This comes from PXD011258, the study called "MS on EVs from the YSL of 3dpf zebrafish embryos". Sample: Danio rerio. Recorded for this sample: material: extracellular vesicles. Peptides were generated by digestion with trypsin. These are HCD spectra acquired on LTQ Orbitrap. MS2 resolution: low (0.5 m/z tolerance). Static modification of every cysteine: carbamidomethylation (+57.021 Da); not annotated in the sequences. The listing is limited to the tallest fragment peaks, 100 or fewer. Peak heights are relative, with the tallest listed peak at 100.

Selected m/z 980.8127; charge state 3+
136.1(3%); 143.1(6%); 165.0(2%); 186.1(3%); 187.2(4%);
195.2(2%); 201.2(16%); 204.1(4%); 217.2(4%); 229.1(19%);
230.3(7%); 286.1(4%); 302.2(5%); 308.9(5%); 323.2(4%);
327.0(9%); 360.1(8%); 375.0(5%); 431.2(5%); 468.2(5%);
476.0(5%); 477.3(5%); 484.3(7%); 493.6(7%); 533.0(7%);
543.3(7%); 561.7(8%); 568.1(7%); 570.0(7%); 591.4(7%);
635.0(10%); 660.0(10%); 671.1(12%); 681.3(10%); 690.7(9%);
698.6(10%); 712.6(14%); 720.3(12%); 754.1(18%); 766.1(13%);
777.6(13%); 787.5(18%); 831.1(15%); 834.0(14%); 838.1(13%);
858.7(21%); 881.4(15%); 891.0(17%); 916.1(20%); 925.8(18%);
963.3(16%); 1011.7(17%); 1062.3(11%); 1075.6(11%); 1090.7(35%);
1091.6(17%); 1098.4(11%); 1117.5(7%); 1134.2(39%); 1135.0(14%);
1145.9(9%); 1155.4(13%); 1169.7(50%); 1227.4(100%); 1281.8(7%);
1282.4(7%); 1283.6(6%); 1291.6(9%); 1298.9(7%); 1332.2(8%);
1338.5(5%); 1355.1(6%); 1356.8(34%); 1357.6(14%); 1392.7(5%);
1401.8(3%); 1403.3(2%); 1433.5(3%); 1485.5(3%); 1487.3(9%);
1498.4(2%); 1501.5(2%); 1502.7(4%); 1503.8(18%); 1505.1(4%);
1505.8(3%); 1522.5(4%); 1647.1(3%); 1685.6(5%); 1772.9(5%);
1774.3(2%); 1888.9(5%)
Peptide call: VEMQDASGTTAAVRPSASTQALSSSVSSSK
Confidence in the match: 90%
PTMs: none
Formula: C118H202N36O49S
Monoisotopic mass: 2939.4142 Da
Intensity explained: 39%
Bonds covered: 12 of 29
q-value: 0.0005
Organism: Danio rerio
Observed mass: 2939.416 Da
Peaks accounted for: 201.2 a2, 217.2 y2-17, 229.1 b2, 360.1 b3, 591.4 y12(2+), 681.3 y7, 881.4 y9, 925.8 y19(2+), 1011.7 y21(2+), 1062.3 y22(2+), 1090.7 y23(2+), 1134.2 y24(2+), 1169.7 y25(2+), 1227.4 y26(2+), 1291.6 y27(2+), 1356.8 y28(2+)